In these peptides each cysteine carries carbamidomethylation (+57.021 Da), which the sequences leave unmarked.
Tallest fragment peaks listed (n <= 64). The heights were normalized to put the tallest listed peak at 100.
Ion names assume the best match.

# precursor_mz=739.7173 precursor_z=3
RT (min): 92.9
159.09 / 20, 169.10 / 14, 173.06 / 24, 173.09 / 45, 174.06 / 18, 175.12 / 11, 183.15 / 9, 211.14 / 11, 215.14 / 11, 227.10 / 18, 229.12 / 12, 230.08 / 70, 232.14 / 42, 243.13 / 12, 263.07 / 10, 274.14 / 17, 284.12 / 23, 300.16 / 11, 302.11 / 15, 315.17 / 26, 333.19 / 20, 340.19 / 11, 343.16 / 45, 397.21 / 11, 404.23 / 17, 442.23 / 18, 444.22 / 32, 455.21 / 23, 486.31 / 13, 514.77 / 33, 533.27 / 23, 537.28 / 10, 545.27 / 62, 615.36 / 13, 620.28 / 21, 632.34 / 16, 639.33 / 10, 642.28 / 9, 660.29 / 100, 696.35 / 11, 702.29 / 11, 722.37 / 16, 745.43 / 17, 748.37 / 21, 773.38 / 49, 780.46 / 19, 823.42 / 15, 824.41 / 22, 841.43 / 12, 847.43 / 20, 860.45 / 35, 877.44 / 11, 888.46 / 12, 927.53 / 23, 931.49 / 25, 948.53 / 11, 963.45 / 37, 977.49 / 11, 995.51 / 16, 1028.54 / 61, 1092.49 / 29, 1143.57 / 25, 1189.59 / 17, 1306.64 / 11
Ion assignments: 333.19 [y2], 404.23 [y3], 533.27 [y4], 632.34 [y5], 745.43 [y6], 860.45 [y7], 931.49 [y8], 1028.54 [y9], 514.77 [y9++], 1143.57 [y10], 824.41 [y14++], 888.46 [y15++], 173.06 [b2], 230.08 [b3], 343.16 [b4], 442.23 [b5], 780.46 [b8], 927.53 [b9], 1189.59 [b11], 315.17 [a4], 284.12 [internal DPA], 300.16 [internal ADL], 397.21 [internal PADL], 486.31 [internal KPLF], 620.28 [internal PLFM[Oxidation]D], 159.09 [immonium W]
Best candidate: DGGLVKPLFM[Oxidation]DPADLVEAWK
P(correct): 0.99
Not ruled out: none close
Molecular formula: C102H157N23O30S
Theoretical neutral mass: 2216.1187 Da
Precursor mass error: +5.1 ppm
Protein's organism: Ectocarpus siliculosus

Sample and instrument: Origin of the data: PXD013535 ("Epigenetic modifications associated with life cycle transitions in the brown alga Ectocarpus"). The origin of the sample is Ectocarpus siliculosus. Experimental condition: strain: Ec32; material: histones from isolated nuclei; extract: acid-extracted histones, SDS-PAGE gel band, protease digest. Proteins were subjected to digestion with trypsin. These are HCD spectra acquired on Q Exactive HF-X.